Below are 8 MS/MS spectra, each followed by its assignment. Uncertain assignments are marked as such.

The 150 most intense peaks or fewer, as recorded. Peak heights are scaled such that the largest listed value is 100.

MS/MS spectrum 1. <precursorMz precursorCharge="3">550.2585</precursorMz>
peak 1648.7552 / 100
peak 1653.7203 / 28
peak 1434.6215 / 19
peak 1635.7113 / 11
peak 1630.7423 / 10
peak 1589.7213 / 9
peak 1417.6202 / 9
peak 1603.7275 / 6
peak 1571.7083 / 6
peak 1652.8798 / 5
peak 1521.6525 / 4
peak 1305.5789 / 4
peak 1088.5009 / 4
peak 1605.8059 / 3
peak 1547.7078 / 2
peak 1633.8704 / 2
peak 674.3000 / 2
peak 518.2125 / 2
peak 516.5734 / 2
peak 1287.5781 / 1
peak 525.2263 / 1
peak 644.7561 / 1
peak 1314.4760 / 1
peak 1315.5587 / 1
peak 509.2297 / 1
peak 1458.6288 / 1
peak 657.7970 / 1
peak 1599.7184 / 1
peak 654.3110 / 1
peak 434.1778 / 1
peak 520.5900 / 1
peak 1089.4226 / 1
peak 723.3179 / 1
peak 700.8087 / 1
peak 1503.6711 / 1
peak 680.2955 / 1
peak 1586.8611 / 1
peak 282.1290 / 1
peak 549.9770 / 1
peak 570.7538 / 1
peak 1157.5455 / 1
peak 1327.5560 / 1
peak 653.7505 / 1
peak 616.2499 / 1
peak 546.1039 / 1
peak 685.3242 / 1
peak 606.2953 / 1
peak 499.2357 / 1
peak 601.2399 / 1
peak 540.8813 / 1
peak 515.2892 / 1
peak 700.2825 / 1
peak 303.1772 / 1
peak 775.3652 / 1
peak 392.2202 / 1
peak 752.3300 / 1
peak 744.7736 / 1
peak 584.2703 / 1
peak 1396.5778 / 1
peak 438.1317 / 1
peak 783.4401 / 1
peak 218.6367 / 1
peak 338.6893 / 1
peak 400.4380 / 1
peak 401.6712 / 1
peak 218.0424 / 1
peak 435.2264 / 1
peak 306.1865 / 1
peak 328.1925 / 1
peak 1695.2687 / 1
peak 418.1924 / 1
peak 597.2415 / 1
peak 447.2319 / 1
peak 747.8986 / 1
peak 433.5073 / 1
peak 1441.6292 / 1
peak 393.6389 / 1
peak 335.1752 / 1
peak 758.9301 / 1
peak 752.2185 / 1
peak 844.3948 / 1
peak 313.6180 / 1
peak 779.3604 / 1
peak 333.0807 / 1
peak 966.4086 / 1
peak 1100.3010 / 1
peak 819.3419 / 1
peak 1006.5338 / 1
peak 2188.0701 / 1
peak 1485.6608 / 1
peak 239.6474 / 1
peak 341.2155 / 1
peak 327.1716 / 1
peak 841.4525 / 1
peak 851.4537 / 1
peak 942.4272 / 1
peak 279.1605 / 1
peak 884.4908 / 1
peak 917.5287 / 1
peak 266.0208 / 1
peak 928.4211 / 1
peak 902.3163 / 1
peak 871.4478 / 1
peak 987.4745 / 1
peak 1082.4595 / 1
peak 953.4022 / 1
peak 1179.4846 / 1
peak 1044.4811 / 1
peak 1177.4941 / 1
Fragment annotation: 335.1752 y3, 606.2953 y6, 1177.4941 y10, 1305.5789 y11, 1434.6215 y12, 1547.7078 y13, 516.5734 y13+++, 657.7970 b11++, 723.3179 b12++, 1287.5781 y11-H2O, 584.2703 b10-H2O++, 1648.7552 p
Top hit: TIEKFEKEAAEMGK + a calcium ion in place of two protons (+37.947 Da) (site open) (low)

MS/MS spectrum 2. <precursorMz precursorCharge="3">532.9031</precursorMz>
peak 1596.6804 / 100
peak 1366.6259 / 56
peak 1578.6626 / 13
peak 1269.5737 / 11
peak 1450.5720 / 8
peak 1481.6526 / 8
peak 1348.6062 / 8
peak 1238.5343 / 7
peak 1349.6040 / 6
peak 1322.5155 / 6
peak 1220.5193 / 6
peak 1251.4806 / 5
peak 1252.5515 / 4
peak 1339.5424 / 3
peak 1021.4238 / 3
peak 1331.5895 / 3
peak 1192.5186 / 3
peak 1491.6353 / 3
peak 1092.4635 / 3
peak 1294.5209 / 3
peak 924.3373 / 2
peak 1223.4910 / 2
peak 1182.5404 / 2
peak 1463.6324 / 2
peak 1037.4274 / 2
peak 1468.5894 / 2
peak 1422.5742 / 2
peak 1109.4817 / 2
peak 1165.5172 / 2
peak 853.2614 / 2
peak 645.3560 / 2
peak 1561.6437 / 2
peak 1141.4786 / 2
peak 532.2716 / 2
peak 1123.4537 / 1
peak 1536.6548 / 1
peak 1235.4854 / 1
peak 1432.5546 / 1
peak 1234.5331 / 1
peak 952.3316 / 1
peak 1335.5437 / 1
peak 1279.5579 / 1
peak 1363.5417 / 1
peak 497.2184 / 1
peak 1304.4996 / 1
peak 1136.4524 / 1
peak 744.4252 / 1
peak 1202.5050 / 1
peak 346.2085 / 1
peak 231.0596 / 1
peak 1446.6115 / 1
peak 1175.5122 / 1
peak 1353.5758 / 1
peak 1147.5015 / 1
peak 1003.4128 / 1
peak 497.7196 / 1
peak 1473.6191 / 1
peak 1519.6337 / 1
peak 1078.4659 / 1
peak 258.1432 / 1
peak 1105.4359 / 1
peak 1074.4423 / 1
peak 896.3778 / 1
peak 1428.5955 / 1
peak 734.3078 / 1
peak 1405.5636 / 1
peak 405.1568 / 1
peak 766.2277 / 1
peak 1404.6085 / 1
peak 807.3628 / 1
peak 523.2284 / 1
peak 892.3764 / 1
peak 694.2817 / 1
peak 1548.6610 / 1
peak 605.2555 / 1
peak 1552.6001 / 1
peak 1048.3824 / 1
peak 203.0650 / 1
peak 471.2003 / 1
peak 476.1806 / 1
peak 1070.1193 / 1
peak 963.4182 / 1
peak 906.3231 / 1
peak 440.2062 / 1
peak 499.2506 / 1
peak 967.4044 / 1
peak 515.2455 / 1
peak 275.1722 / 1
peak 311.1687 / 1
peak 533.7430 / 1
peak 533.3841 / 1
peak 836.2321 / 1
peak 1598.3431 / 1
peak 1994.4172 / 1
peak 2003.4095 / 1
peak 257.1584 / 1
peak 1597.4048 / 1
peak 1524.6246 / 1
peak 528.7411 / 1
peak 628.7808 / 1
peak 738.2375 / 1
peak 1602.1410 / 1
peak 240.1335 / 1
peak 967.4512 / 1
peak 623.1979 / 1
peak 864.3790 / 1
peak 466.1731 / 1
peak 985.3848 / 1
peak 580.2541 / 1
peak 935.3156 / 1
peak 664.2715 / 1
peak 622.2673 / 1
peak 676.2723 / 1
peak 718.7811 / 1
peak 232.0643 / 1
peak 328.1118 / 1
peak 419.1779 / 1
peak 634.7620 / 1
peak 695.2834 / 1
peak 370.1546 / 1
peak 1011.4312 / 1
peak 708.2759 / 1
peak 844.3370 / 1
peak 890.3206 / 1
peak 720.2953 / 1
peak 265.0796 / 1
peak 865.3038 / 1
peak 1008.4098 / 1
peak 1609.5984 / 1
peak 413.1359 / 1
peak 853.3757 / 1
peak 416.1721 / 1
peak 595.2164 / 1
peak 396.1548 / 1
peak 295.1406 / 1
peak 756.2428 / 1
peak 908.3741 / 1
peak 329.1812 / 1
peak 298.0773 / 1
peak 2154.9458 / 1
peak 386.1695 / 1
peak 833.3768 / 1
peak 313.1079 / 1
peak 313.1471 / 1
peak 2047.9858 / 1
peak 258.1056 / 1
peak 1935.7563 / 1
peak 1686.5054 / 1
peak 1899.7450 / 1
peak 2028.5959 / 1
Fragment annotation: none
Top hit: no confident match

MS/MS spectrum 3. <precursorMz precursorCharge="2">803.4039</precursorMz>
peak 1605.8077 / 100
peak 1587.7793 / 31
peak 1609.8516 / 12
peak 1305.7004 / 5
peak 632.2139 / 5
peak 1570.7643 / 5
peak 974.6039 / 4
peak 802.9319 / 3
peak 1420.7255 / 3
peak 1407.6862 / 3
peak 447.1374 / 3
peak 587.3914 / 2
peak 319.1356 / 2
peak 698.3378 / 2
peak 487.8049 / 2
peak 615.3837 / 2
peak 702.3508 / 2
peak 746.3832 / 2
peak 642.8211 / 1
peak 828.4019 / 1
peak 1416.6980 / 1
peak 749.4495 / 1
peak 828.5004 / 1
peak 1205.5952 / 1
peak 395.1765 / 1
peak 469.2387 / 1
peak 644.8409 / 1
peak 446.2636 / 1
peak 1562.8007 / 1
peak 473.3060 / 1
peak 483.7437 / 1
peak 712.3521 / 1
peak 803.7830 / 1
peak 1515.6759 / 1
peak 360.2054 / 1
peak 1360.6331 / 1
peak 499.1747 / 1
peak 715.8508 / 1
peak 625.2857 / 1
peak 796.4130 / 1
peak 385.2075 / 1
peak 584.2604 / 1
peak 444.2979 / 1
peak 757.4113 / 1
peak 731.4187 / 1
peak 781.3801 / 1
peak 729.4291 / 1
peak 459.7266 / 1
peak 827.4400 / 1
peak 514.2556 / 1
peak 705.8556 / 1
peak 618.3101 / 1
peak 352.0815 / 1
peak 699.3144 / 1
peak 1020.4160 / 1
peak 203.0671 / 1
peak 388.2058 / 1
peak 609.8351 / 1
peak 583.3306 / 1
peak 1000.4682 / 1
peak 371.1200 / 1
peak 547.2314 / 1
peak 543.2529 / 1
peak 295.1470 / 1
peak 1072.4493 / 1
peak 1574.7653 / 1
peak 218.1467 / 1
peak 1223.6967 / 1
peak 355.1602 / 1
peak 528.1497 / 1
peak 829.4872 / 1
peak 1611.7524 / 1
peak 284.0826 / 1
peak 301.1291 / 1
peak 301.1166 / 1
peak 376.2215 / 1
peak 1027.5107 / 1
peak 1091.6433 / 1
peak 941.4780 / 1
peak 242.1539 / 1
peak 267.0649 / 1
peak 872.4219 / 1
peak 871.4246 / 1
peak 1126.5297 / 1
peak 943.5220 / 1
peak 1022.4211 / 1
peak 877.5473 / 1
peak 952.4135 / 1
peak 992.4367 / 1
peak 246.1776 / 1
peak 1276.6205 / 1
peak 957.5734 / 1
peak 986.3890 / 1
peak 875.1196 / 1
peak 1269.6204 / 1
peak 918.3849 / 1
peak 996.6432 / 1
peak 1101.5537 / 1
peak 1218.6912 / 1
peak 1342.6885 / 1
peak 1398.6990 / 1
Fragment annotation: 246.1776 y2, 473.3060 y4, 749.4495 y6, 877.5473 y7, 974.6039 y8, 487.8049 y8++, 609.8351 y10++, 1305.7004 y11, 1420.7255 y12, 746.3832 y13++, 301.1166 b3, 632.2139 b6, 1020.4160 b9, 1360.6331 b12, 957.5734 y8-NH3, 644.8409 y11-NH3++, 702.3508 y12-NH3++, 284.0826 b3-NH3, 371.1200 b4-NH3, 499.1747 b5-H2O, 1605.8077 p
Top hit: NADSEDPKYIINVK (high)

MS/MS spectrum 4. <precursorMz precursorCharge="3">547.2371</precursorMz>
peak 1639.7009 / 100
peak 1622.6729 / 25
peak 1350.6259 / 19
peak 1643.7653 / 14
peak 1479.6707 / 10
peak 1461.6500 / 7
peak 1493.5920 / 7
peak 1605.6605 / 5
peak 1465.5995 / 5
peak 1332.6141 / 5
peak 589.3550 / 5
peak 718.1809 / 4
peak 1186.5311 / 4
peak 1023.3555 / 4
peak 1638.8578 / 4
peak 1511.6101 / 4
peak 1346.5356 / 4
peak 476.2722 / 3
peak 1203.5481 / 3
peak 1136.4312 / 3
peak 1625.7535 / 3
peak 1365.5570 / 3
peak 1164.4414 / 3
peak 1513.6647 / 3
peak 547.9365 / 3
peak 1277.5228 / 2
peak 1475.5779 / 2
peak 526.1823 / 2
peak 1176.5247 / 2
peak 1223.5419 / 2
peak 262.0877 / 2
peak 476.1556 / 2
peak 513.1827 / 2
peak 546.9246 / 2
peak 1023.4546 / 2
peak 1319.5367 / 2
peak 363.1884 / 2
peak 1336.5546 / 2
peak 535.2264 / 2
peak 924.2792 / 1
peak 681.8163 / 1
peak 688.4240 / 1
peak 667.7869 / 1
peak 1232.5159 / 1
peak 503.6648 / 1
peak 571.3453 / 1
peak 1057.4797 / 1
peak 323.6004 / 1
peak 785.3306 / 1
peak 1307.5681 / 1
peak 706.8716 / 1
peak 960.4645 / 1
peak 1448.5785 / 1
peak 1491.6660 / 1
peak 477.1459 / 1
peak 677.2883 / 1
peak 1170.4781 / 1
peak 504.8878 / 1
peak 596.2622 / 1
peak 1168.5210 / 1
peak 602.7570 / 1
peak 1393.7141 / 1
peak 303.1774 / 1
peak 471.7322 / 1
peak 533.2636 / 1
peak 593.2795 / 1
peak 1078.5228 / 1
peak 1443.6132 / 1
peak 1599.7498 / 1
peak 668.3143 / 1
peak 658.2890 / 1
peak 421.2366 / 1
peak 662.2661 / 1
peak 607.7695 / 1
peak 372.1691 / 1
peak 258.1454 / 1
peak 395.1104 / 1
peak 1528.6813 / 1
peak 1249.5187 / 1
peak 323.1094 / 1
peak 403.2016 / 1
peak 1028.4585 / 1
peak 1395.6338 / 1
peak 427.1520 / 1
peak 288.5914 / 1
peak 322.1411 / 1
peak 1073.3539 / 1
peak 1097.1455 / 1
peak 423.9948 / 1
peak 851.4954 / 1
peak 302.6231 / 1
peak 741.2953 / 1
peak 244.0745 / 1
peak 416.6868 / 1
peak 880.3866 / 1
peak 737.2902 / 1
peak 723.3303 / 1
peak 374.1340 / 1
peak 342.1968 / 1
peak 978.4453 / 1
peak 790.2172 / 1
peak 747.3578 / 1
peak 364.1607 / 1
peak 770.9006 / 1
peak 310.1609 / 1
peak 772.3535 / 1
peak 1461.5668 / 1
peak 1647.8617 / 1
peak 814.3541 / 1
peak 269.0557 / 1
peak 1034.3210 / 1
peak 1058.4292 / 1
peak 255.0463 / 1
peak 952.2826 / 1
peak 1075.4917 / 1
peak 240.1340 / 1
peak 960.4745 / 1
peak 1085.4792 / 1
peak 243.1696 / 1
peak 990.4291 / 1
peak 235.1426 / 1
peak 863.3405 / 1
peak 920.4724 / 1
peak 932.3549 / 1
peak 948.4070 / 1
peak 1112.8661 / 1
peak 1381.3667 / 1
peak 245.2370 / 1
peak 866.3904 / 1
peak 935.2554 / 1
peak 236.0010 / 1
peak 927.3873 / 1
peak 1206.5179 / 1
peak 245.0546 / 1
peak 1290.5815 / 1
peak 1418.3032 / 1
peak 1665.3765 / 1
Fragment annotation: 363.1884 y3, 476.2722 y4, 589.3550 y5, 688.4240 y6, 851.4954 y7, 1075.4917 y9, 1203.5481 y10, 1350.6259 y11, 1479.6707 y12, 718.1809 b5, 952.2826 b7, 1164.4414 b9, 1277.5228 b10, 1493.5920 b12, 258.1454 y2-H2O, 571.3453 y5-H2O, 1057.4797 y9-H2O, 1186.5311 y10-NH3, 593.2795 y10-H2O++, 1332.6141 y11-H2O, 1461.6500 y12-H2O, 935.2554 b7-NH3, 1034.3210 b8-NH3, 1346.5356 b11-H2O, 1475.5779 b12-H2O, 262.0877 a2, 1249.5187 a10, 1465.5995 a12, 1639.7009 p
Top hit: C[Carbamidomethyl]EFQDAYVLLSEK and a calcium ion in place of two protons (+37.947 Da), position not fixed by the fragments (high)

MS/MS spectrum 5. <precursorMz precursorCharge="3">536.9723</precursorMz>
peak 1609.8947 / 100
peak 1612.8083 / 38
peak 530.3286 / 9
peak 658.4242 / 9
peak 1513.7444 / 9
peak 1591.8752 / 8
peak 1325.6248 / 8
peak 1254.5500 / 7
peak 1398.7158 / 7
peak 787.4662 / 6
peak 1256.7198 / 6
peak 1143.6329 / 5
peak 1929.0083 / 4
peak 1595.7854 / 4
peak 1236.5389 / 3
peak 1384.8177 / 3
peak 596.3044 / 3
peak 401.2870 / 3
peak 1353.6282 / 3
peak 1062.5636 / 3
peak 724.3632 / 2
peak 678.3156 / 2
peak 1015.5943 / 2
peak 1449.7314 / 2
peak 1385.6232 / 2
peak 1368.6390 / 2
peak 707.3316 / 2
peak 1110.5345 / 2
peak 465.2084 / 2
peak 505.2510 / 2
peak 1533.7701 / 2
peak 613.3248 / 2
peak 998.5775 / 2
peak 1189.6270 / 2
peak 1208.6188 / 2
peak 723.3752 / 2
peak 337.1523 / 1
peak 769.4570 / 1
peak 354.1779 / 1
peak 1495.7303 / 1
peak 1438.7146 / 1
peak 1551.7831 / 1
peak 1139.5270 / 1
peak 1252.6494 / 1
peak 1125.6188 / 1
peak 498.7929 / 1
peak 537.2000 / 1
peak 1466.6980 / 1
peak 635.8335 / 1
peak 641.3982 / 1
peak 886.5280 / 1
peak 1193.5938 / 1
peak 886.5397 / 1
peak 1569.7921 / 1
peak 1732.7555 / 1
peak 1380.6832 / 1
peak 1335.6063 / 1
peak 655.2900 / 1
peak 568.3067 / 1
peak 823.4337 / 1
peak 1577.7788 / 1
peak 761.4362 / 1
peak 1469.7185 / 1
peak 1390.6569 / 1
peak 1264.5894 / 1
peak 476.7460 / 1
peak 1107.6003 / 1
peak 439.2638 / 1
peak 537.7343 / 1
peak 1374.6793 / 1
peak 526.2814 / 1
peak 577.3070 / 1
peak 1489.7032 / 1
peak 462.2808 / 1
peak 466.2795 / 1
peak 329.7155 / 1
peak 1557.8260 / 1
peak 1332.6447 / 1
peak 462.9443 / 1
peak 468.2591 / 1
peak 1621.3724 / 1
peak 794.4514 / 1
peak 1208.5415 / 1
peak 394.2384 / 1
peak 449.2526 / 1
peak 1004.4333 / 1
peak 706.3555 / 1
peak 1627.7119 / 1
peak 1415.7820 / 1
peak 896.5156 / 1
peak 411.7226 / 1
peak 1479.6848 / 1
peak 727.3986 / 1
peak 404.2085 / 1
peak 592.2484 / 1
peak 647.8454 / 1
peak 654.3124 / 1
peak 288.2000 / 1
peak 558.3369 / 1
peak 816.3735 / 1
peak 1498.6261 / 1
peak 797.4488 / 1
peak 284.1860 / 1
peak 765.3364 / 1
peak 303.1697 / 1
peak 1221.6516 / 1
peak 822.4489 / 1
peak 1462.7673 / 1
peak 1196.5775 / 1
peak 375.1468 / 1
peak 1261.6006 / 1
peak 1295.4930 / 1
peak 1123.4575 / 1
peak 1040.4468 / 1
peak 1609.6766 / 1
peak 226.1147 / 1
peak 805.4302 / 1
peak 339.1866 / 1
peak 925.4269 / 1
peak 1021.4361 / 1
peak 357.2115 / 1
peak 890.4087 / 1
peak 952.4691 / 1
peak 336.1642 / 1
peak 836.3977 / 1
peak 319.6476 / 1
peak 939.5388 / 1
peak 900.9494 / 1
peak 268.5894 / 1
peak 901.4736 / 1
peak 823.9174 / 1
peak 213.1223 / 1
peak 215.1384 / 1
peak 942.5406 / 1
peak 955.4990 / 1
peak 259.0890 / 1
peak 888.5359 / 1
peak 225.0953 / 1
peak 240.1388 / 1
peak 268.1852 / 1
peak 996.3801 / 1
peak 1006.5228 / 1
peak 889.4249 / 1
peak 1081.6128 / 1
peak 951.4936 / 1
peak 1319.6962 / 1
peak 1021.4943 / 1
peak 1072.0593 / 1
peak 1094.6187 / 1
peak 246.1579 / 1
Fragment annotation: none
Top hit: no confident match

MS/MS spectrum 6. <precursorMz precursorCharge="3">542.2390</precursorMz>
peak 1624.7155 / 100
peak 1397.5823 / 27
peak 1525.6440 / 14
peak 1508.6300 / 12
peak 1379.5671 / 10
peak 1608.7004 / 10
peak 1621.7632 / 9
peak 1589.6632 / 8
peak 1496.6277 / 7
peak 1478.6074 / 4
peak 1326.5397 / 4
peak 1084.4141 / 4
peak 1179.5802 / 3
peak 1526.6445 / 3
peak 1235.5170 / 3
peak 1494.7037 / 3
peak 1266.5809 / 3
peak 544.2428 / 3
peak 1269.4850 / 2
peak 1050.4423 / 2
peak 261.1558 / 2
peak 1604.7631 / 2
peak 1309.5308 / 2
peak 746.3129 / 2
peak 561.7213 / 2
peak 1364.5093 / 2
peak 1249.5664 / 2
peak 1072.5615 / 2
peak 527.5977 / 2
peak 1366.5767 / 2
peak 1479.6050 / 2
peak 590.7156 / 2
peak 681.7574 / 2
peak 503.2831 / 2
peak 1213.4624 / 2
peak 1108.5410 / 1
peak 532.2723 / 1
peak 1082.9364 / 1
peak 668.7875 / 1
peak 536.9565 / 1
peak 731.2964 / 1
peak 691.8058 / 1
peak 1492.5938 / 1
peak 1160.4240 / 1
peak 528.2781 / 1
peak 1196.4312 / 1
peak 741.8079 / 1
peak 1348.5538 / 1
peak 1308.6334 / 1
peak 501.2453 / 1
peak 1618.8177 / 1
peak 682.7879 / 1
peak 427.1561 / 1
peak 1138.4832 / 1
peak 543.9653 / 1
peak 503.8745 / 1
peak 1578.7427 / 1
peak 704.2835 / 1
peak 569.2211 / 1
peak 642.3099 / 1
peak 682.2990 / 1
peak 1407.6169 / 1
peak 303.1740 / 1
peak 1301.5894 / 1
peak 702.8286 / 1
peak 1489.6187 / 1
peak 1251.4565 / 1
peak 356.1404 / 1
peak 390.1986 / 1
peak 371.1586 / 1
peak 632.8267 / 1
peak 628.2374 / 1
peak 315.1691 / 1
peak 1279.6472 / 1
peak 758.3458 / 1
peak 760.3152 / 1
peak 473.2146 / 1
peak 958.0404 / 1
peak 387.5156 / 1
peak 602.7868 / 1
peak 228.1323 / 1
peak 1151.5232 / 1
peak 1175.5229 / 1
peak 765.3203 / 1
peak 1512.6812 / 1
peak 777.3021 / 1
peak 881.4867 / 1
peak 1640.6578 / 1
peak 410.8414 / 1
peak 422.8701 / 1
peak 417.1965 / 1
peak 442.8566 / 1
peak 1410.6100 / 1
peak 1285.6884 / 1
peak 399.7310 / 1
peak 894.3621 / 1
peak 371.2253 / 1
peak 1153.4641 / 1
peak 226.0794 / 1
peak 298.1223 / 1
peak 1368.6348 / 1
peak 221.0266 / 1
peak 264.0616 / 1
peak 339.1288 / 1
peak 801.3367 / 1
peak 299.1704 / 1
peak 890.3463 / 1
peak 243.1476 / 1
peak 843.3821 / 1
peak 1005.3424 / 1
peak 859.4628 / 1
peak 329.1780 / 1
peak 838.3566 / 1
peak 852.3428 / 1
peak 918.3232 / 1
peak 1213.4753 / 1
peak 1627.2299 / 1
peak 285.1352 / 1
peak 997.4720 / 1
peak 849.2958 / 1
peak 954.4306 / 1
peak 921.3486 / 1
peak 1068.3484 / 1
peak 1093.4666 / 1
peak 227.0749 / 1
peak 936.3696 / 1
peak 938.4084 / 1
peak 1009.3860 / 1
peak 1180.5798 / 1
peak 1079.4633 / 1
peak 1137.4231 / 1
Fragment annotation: 261.1558 y2, 390.1986 y3, 503.2831 y4, 1084.4141 y9, 1213.4624 y10, 1326.5397 y11, 442.8566 y11+++, 1397.5823 y12, 1525.6440 y13, 228.1323 b2, 299.1704 b3, 1235.5170 b11, 1478.6074 b13, 1196.4312 y10-NH3, 1309.5308 y11-NH3, 1379.5671 y12-H2O, 1508.6300 y13-NH3, 1624.7155 p, 1479.6050 b13 isotope, 1526.6445 y13 isotope
Top hit: VQALEEANNDLENK with a calcium ion in place of two protons (+37.947 Da); the site is not settled (high)

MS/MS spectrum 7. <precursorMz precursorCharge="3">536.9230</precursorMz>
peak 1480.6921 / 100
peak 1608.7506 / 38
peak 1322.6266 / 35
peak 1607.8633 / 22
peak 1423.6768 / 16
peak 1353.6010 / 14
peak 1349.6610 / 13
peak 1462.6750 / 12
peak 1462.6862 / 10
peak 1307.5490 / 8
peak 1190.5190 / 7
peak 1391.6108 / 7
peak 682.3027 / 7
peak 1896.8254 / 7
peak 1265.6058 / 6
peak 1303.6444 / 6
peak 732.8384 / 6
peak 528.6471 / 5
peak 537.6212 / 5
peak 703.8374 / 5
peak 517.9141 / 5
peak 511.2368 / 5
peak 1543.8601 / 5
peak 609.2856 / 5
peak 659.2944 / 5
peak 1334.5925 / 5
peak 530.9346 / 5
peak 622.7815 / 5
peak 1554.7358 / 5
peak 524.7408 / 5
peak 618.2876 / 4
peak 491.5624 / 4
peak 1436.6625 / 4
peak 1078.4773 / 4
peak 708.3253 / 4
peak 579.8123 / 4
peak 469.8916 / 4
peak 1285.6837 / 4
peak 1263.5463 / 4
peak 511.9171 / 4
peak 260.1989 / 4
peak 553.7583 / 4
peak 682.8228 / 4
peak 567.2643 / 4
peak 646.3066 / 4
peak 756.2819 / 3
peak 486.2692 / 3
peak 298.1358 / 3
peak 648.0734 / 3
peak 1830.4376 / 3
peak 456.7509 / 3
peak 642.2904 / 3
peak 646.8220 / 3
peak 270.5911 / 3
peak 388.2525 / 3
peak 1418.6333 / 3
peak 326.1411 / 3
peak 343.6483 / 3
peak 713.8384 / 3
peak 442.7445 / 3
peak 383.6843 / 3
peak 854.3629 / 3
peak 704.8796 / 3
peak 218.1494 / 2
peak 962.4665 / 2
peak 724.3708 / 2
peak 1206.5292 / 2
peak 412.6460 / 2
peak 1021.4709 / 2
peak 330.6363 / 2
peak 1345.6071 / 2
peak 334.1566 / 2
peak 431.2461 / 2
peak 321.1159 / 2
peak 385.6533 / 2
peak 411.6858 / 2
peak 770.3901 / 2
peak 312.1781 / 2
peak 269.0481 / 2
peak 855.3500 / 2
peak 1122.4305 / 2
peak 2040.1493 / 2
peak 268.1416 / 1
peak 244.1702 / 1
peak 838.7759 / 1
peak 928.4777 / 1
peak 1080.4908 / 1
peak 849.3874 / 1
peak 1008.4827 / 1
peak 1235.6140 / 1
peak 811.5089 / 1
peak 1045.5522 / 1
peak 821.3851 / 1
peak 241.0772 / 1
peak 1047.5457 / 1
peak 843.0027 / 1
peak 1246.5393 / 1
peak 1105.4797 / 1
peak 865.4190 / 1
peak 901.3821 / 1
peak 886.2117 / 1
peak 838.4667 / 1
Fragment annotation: 218.1494 y2, 854.3629 y8, 1265.6058 y13, 1322.6266 y14, 1423.6768 y15, 1480.6921 y16, 517.9141 y17+++, 1021.4709 b12, 1078.4773 b13, 1391.6108 b16, 1462.6750 b17, 511.2368 y10-NH3++, 703.8374 y15-NH3++, 1462.6862 y16-H2O, 326.1411 b5-H2O, 1608.7506 p
Top hit: GAGTGGLGLAVEGPSEAK with a calcium ion in place of two protons (+37.947 Da); the site is not settled (high)

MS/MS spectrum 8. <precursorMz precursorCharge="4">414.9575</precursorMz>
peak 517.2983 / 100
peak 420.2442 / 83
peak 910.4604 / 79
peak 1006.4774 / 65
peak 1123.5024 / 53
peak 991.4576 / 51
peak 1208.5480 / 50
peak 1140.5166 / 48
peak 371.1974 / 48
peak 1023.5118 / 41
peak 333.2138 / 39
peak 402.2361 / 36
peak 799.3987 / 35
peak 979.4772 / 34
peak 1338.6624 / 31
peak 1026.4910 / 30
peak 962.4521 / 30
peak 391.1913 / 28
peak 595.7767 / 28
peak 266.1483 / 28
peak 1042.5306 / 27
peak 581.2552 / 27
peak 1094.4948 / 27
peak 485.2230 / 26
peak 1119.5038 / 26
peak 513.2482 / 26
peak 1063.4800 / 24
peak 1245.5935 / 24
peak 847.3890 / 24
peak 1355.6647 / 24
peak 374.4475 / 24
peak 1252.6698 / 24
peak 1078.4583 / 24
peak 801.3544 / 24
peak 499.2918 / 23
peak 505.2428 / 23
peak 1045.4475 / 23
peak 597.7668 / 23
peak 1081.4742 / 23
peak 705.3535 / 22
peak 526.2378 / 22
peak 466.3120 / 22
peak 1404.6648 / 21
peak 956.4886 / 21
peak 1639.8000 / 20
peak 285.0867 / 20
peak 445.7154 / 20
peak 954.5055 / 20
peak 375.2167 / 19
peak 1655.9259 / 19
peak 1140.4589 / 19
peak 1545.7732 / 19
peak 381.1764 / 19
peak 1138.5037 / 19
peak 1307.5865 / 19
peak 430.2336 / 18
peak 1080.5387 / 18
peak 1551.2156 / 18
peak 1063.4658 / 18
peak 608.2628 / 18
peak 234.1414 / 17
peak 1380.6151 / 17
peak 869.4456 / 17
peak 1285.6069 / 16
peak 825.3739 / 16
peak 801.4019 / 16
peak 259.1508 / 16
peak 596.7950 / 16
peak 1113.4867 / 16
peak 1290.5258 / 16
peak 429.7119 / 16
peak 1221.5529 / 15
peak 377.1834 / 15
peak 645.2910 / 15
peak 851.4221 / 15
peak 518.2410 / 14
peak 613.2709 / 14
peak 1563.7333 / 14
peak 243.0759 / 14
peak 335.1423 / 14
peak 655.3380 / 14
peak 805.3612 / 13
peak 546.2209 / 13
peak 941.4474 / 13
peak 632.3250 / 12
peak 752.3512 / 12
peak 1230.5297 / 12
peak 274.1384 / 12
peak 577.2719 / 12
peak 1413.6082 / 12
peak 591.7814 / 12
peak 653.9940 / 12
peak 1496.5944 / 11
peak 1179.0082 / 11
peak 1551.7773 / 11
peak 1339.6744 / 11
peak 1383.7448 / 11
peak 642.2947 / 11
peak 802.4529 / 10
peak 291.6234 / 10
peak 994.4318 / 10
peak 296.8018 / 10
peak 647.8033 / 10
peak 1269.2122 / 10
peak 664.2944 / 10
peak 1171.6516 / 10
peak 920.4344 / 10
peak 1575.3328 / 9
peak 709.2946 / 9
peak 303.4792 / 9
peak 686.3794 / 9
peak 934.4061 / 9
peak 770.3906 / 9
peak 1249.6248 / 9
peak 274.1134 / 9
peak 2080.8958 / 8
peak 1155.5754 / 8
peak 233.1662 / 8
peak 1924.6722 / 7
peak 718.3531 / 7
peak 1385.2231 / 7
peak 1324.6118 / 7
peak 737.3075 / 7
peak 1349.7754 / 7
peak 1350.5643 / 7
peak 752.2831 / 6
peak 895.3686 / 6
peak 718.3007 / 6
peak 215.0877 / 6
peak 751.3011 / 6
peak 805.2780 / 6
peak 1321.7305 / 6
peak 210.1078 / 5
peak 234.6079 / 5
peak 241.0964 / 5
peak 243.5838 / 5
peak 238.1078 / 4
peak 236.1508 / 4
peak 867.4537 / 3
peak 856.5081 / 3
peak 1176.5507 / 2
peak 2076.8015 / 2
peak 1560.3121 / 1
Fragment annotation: 234.1414 y2, 333.2138 y3, 420.2442 y4, 517.2983 y5, 259.1508 y5++, 632.3250 y6, 1338.6624 y12, 513.2482 b9++, 1140.5166 b10, 1324.6118 b12, 402.2361 y4-H2O, 499.2918 y5-H2O, 1080.5387 y10-NH3, 1208.5480 y11-NH3, 1123.5024 b10-NH3, 1307.5865 b12-NH3, 274.1384 SVS internal, 1339.6744 y12 isotope
Top hit: NGFIQSLKDDPSVSK with a sodium ion in place of a proton (+21.982 Da); the site is not settled (very low)

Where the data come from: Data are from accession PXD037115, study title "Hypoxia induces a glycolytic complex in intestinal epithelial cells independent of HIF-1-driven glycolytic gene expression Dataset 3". Sample origin: Homo sapiens. Caco-2 lysates (1 mg protein) co-immunoprecipitated with Protein A agarose, on-bead digestion, C18 stagetip desalting; Evosep One, 8 cm C18 column, 33 samples/day gradient; Bruker timsTOF Pro, positive mode, PASEF. Digestion: trypsin. Fragments with a clear isotope pattern were recalculated as singly charged ions.